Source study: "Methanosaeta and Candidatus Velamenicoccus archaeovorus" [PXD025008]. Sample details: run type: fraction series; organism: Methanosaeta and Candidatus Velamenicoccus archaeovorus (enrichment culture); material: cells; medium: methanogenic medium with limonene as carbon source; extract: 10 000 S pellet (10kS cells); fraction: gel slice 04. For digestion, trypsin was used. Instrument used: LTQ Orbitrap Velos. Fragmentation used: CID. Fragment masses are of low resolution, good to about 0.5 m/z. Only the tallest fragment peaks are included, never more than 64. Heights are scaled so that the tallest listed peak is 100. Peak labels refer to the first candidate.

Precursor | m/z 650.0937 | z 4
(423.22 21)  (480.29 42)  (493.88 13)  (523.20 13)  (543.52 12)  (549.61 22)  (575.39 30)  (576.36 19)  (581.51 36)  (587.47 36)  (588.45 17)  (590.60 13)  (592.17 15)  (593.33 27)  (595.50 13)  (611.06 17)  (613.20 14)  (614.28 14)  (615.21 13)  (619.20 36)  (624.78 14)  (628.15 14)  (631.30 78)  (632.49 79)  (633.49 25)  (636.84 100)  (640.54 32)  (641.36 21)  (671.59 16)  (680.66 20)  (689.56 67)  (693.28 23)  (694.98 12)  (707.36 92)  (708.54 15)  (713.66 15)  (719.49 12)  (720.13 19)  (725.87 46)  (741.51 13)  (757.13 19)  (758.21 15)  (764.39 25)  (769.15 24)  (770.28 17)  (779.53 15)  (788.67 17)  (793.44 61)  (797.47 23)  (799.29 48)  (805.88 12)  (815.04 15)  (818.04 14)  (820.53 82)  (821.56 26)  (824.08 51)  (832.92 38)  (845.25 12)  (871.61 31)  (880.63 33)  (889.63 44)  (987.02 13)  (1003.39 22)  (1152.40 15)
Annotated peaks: 423.22 (y3); 480.29 (y4); 593.33 (y5); 707.36 (y6); 820.53 (y7); 611.06 (y11++); 797.47 (y14++); 799.29 (y21+++); 689.56 (b12++); 832.92 (b15++); 889.63 (b16++); 1003.39 (b18++); 575.39 (y5-H2O); 592.17 (b5-NH3); 880.63 (b16-H2O++); 708.54 (y6 13C); 821.56 (y7 13C)
Sequence: DSSYRPQGIFLLGETLLNLGEFK [near certain]
Molecular formula: C119H185N29O36
Calculated mass: 2596.3537 Da
Precursor error: -3.1 ppm
Explained intensity: 35%
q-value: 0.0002
Residues whose order the peaks leave open: D1-S2, S3-I9, F10-L12, G13-T15, E21-K23